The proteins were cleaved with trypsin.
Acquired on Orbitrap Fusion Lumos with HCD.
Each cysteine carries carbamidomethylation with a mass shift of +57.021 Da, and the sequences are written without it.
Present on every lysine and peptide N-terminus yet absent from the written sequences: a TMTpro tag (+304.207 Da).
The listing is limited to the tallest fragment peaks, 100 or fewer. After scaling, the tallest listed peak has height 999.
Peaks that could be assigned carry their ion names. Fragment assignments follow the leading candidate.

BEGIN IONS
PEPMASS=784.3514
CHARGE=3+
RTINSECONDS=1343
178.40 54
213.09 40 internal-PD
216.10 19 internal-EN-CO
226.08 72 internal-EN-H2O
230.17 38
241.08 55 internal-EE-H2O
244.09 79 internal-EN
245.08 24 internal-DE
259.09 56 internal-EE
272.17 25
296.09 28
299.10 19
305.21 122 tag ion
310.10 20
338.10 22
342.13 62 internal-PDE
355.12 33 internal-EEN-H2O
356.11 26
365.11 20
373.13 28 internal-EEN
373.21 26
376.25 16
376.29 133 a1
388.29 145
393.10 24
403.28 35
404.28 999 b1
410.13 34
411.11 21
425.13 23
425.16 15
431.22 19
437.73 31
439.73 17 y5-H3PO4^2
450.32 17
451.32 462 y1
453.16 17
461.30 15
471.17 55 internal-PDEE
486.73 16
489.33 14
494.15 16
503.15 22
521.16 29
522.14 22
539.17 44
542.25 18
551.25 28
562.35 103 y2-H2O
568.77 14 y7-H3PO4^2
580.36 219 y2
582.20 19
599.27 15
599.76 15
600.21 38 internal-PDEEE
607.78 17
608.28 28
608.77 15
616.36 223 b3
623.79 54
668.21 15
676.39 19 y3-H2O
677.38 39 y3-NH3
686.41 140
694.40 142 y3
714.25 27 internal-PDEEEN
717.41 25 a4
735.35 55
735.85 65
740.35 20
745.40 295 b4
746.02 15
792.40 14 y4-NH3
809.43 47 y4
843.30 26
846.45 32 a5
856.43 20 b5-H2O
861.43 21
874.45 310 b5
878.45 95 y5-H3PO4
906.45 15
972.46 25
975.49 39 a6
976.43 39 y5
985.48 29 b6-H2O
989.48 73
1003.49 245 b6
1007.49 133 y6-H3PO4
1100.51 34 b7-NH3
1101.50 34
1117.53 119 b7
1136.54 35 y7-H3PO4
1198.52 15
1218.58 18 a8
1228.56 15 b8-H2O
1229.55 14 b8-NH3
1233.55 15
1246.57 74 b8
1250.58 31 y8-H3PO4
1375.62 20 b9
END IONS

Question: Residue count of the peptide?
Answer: Length: 14 residues.

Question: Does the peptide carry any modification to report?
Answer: Yes. Modification entry: phosphorylation on S10.

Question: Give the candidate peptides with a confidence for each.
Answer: VPDEEENEES(+79.97)DNEK, firm, 99%

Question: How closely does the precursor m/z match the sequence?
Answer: The theoretical m/z is 784.3522, which gives an error of -1.0 ppm.

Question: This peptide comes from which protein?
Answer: DNA topoisomerase 2-alpha (TOP2A, P11388), residues 1097 to 1110.

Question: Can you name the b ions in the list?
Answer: b1, b3, b4, b5, b6, b7, b8 and b9.

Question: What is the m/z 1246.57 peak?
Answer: The identity of the m/z 1246.57 peak is b8: the first 8 residues (VPDEEENE), charge 1+.